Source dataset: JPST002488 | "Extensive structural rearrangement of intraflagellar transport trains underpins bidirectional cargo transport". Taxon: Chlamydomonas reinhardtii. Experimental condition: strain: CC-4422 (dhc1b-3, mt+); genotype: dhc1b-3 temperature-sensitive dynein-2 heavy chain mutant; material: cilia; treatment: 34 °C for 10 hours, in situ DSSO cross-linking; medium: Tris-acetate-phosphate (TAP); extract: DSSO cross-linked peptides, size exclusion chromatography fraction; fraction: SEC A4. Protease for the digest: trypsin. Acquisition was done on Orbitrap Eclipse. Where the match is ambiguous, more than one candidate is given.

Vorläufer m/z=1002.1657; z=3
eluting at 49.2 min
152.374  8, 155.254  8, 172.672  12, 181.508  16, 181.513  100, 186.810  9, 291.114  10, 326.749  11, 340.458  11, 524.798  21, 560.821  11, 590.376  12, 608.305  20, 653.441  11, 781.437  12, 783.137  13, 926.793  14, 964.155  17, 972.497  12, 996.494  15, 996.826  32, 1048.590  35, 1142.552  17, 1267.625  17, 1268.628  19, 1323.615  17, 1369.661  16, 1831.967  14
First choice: DLLEHIDFSGLEC(+57.02)LNEAPNHGVANVLK - 60%
Neutral mass: 3003.475 Da
Assigned peaks:
y10²⁺ 524.798
b5 608.305
precursor-NH3³⁺ 996.494
precursor-NH3³⁺ 13C 996.826
y10 1048.590
y21²⁺ 1142.552
y23²⁺ 1267.625
b24²⁺ 1323.615
b12 1369.661